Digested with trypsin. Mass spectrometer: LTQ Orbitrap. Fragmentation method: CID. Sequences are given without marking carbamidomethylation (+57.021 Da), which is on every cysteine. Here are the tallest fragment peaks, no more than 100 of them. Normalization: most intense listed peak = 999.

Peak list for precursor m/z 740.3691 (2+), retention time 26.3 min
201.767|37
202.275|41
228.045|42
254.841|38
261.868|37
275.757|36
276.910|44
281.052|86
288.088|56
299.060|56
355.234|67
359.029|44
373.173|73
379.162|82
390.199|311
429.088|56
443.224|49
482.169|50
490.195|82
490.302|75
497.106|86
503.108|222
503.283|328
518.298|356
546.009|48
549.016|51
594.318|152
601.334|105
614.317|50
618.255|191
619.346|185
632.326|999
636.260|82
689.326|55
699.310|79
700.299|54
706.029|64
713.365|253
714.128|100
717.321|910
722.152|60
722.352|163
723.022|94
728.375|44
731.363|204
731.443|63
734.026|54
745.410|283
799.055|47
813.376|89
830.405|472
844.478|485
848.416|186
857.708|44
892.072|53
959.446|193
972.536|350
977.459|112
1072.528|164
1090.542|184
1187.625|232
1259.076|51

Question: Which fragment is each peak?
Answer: y(3) +NEK (390.199); y(4) +L (503.283); y(5) +E (632.326); y(6) +I (745.410); y(7) +V (844.478); y(8) +Q (972.536); y(10) +SQ (1187.625); y(10)++ (594.318); b(5) (636.260); b(7) +VI (848.416); b(8) +E (977.459); b(9) +L (1090.542); y(3)-NH3 (373.173); y(5)-H2O (614.317); b(4)-H2O (490.195); b(5)-H2O (618.255); b(6)-H2O (717.321); b(7)-H2O (830.405); b(8)-H2O (959.446); b(9)-H2O (1072.528); parent-H2O++ (731.363); internal YSQ (379.162); internal SQQV (443.224)

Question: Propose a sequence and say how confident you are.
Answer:
1. EYSQQVIELNEK [near certain, 99%]

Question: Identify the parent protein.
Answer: DNA repair protein Rad50 (EQ90_10465, A0A2C9TJZ8), residues 426 to 437; number of other genes with the same peptide: 19.

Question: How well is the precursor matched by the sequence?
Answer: Taking 740.3699 as the calculated m/z, the error equals -1.1 ppm.

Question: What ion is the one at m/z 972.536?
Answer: The ion y(8) gives the peak at m/z 972.536; it corresponds to the last 8 residues (QVIELNEK), charge 1+.